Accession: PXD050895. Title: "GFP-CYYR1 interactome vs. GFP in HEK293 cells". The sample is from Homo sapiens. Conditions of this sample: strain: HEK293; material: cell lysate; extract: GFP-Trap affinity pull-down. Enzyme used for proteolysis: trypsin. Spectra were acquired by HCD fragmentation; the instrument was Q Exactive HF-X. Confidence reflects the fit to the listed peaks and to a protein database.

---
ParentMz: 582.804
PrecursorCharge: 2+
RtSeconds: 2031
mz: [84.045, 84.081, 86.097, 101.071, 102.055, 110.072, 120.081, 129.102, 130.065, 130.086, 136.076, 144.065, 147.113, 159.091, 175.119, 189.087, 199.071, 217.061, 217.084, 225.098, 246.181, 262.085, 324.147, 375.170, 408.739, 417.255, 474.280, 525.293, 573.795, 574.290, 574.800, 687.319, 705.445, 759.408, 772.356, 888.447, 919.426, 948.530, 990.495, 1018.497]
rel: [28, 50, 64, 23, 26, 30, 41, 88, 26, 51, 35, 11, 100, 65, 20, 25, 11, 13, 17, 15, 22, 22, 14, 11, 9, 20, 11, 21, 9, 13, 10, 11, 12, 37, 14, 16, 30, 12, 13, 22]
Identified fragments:
- imm. Q-NH3, 84.045
- imm. K-NH3, 84.081
- imm. Q, 101.071
- imm. F, 120.081
- y1-H2O, 129.102
- y1-NH3, 130.086
- y1, 147.113
- a2, 189.087
- b2-H2O, 199.071
- b2, 217.084
- y2, 246.181
- y7-NH3++, 408.739
- y7++, 417.255
- y9++, 525.293
- parent-H2O++, 573.795
- parent-NH3++, 574.290
- y6, 705.445
- b7, 772.356
- b8, 919.426
- y8, 948.530
- b9, 1018.497
Matches: {"DTDQGRVFVK": "99%"}
Theoretical neutral mass: 1163.5935 Da; Intensity explained: 58%; Cleavages seen: 7 of 9; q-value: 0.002; Source protein: Ketosamine-3-kinase (FN3KRP, Q9HA64); Location: 32-41; Neutral mass: 1163.593 Da; Peptide ends: one end was not made by the enzyme; Residues whose order the peaks leave open: G5-V7